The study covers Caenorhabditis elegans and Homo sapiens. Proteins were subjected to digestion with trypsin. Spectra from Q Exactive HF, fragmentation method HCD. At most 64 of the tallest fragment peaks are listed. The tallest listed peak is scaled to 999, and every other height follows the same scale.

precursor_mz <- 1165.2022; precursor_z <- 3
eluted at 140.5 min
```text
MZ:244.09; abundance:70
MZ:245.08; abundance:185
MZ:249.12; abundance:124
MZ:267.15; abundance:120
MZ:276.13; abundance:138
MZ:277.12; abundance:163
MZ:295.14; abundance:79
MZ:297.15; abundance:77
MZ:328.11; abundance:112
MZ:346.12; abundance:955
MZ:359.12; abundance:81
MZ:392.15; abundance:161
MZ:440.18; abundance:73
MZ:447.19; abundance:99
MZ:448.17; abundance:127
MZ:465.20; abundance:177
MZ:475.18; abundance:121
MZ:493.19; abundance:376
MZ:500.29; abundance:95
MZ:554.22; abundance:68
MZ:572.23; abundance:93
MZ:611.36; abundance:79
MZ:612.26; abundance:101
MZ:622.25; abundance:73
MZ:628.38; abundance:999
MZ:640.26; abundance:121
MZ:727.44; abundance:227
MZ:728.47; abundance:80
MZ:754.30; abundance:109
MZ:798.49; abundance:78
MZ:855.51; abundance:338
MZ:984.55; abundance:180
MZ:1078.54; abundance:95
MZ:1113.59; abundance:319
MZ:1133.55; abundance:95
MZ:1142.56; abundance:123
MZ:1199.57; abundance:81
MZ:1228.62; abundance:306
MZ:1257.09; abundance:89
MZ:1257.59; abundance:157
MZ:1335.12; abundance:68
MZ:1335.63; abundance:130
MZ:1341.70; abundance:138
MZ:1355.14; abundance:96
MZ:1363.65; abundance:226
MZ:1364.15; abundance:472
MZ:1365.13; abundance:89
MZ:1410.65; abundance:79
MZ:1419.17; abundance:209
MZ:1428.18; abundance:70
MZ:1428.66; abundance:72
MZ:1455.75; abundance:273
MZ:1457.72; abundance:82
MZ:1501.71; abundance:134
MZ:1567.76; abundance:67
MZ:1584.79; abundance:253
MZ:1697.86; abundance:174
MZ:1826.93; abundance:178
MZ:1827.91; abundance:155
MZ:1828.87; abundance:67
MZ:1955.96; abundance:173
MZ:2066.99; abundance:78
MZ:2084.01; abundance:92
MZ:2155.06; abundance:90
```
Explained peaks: 628.38 [y5+]; 727.44 [y6+]; 798.49 [y7+]; 855.51 [y8+]; 984.55 [y9+]; 1113.59 [y10+]; 1228.62 [y11+]; 1341.70 [y12+]; 1455.75 [y13+]; 1584.79 [y14+]; 1697.86 [y15+]; 1826.93 [y16+]; 1955.96 [y17+]; 2084.01 [y18+]; 2155.06 [y19+]; 1199.57 [y21++]; 1257.09 [y22++]; 1335.12 [y24++]; 1363.65 [y25++]; 346.12 [b3+]; 493.19 [b4+]; 640.26 [b5+]; 611.36 [y5-NH3+]; 1567.76 [y14-NH3+]; 2066.99 [y18-NH3+]; 1133.55 [y20-NH3++]; 1355.14 [y25-NH3++]; 1419.17 [y26-NH3++]; 328.11 [b3-H2O+]; 475.18 [b4-H2O+]; 622.25 [b5-H2O+]; 465.20 [a4+]; 244.09 [internal DQ]; 245.08 [internal DE]; 249.12 [internal EF-CO]; 267.15 [internal FF-CO]; 276.13 [internal FQ]; 277.12 [internal EF]; 295.14 [internal FF]; 359.12 [internal DDQ]; 392.15 [internal DEF]; 1257.59 [y22++ isotope]; 1335.63 [y24++ isotope]; 1364.15 [y25++ isotope]
Proposed sequence: TDEFFQGGVDDQAQEELENLDEEGAVPRVEK (almost certain)
Modified residues: none | Theoretical neutral mass: 3492.5805 Da | Intensity explained: 82% | Backbone bonds with an ion: 22 of 30 | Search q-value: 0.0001 | Protein match: V-type proton ATPase 116 kDa subunit a 2 (vha-5, G5EEK9) | Residues: 137-167 | Taxon: Caenorhabditis elegans | Precursor neutral mass: 3492.585 Da | Order not fixed by the main ion series: T1-E3, G8-V9, D11-Q12, P27-K31